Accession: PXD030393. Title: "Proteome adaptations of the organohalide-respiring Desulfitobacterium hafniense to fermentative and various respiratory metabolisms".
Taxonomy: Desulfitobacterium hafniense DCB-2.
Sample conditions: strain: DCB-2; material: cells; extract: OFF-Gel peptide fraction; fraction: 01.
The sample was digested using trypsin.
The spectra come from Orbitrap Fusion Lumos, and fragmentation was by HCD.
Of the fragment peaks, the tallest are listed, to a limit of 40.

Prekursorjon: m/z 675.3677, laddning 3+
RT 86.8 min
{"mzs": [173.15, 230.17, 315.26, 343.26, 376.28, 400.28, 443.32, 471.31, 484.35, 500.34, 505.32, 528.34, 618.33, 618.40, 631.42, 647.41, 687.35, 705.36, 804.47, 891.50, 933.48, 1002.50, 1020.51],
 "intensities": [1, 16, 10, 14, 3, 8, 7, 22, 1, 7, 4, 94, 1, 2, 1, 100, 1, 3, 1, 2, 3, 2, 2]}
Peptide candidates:
1) (+229.16)-TTEGSLDSLSGEIEK(+229.16): very likely, 90%
PTMs: a TMT 6/10/11-plex tag on the N-terminus and a TMT 6/10/11-plex tag on K15; Error: +4.2 ppm; Intensity explained: 13%; Bonds covered: 9 of 14; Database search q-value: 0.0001; From protein: Cobyrinic acid ac-diamide synthase (Dhaf_2794, B8FX99)
Annotation: 230.17 [tag ion], 376.28 [y1+], 505.32 [y2+], 618.33 [b4+], 618.40 [y3+], 687.35 [b5-H2O+], 705.36 [b5+], 804.47 [y5+], 891.50 [y6+], 933.48 [b7+], 1002.50 [b8-H2O+], 1020.51 [b8+]